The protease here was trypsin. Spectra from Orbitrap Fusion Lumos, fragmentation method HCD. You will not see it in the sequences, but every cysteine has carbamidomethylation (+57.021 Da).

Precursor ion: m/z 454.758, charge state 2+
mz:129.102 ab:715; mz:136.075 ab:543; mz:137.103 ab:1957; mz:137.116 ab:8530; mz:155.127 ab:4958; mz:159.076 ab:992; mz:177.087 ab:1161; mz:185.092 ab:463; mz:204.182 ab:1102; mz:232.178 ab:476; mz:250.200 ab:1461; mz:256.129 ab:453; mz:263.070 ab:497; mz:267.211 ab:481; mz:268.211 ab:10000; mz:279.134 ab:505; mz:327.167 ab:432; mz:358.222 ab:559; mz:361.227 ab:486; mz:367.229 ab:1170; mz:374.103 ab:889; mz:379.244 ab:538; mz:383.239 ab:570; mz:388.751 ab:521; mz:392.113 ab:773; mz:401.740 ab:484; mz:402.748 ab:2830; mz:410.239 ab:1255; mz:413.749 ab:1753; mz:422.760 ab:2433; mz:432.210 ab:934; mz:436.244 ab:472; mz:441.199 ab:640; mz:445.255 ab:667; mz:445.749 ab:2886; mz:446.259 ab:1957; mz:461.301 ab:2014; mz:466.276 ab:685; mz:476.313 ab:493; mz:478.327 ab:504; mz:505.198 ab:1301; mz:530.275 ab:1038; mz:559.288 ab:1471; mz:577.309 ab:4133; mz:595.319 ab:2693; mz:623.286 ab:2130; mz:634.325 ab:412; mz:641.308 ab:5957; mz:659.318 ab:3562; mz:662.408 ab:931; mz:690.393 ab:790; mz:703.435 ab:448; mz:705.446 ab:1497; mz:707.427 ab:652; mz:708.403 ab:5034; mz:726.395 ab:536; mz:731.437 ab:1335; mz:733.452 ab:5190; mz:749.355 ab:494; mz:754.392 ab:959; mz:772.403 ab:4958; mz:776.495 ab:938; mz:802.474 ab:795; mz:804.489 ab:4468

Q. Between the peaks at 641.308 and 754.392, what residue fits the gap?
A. The gap comes to 113.084. The residue that fits is leucine or isoleucine (L/I), residue mass 113.084.

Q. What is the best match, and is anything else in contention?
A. K[Label:13C(6)15N(2)]LEM[Oxidation]DLK[Label:13C(6)15N(2)] - confident

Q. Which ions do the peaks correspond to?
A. 137.116 y1-H2O; 155.127 y1; 250.200 b2; 268.211 y2; 374.103 internal EM[Oxidation]D-H2O; 379.244 b3; 383.239 y3; 392.113 internal EM[Oxidation]D; 422.760 precursor-CH4SO²⁺; 466.276 y4-CH4SO; 505.198 internal LEM[Oxidation]D; 530.275 y4; 577.309 b5-CH4SO; 595.319 y5-CH4SO; 641.308 b5; 659.318 y5; 690.393 b6-CH4SO; 708.403 y6-CH4SO; 726.395 a6; 754.392 b6; 772.403 y6

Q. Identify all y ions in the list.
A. y1, y2, y3, y4, y5 and y6.